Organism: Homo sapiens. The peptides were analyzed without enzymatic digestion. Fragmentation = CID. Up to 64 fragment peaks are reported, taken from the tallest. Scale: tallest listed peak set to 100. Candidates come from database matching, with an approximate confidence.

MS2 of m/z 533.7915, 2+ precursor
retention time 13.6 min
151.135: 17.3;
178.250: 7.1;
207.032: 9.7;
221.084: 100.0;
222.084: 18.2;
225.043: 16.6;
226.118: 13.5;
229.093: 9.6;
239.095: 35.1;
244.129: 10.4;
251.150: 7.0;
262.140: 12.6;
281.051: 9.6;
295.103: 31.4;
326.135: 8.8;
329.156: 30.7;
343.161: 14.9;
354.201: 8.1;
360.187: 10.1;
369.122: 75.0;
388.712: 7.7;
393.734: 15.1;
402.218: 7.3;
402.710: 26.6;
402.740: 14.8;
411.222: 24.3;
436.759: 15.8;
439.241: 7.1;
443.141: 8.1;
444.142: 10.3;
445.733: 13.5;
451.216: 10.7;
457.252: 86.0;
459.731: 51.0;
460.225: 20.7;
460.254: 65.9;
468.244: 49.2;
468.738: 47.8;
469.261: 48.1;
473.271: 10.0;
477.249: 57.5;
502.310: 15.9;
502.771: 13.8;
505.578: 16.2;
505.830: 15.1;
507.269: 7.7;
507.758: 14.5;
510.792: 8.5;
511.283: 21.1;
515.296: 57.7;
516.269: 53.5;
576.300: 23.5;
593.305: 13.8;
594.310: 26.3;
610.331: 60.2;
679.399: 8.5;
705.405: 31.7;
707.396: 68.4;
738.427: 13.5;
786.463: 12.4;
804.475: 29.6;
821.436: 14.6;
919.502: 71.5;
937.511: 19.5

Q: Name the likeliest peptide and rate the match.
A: GRDKHINNL (0.99)

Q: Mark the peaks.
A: 329.156 is b3 | 343.161 is y3-NH3 | 354.201 is b6²⁺ | 360.187 is y3 | 402.218 is b7-H2O²⁺ | 402.710 is b7-NH3²⁺ | 411.222 is b7²⁺ | 439.241 is b4-H2O | 457.252 is b4 | 459.731 is b8-NH3²⁺ | 468.244 is b8²⁺ | 473.271 is y4 | 576.300 is b5-H2O | 593.305 is y5-NH3 | 594.310 is b5 | 610.331 is y5 | 679.399 is a6 | 707.396 is b6 | 738.427 is y6 | 821.436 is b7